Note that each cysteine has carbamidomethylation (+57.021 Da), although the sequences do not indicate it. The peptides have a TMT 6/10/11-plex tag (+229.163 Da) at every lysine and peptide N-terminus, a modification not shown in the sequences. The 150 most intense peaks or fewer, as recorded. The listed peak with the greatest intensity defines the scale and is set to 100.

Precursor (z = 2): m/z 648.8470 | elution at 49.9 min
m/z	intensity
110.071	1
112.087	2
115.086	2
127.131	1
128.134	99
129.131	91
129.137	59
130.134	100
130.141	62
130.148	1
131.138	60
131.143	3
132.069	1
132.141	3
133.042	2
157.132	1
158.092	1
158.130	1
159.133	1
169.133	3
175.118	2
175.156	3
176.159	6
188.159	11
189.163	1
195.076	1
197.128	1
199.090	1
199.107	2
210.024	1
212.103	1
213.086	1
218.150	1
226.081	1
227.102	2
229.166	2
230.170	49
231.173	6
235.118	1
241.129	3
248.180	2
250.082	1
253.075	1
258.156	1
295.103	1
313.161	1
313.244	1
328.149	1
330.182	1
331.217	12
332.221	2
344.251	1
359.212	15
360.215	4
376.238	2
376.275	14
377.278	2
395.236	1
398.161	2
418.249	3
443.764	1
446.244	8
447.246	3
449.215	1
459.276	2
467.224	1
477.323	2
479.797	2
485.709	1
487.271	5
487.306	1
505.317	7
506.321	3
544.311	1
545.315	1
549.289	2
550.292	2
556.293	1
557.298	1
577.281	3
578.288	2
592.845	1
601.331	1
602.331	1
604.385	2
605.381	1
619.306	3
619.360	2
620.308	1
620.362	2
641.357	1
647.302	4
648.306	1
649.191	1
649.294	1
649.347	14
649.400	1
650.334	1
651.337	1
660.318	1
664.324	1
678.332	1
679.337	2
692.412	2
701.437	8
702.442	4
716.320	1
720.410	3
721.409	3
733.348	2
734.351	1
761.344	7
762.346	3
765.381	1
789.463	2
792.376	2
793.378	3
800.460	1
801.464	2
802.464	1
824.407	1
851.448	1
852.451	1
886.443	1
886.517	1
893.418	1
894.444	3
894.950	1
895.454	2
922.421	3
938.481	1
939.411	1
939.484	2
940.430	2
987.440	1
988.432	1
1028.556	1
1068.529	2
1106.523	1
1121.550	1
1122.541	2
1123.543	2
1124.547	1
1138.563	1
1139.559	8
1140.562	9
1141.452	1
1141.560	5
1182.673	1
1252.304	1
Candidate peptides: {"ESMTNEK": "high"}
Molecular formula: C48[13C]8H95N11[15N]2O19S; Calculated monoisotopic mass: 1295.6797 Da; Intensity explained: 73%; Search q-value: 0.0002; Organism: Homo sapiens; Observed mass: 1295.679 Da; Order not fixed by the main ion series: none
Labelled peaks: 130.134 [tag reporter]; 128.134 [tag reporter]; 129.131 [tag reporter]; 130.141 [tag reporter]; 131.138 [tag reporter]; 129.137 [tag reporter]; 230.170 [whole tag]; 359.212 [b1]; 376.275 [y1]; 331.217 [a1]; 446.244 [b2]; 505.317 [y2]; 231.173 [whole tag+i]; 360.215 [b1+i]; 506.321 [y2+i]; 132.141 [tag reporter+i]; 131.143 [tag reporter]; 447.246 [b2+i]; 577.281 [b3]; 418.249 [a2]; 720.410 [y4]; 377.278 [y1+i]; 619.360 [y3]; 792.376 [b5]; 549.289 [a3]; 332.221 [a1+i]; 620.362 [y3+i]; 130.148 [tag reporter]; 487.306 [y2-18]; 678.332 [b4]; 127.131 [tag reporter]; 938.481 [y6]; 660.318 [b4-18]; 602.331 [y3-17]; 650.334 [a4]; 851.448 [y5]

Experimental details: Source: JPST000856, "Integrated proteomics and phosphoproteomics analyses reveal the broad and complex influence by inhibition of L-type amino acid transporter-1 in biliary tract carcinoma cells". Sample species: Homo sapiens. Sample details: strain: KKU-213; material: biliary tract cancer cells; extract: whole proteome. Cleaved with trypsin. Data were collected on Q Exactive.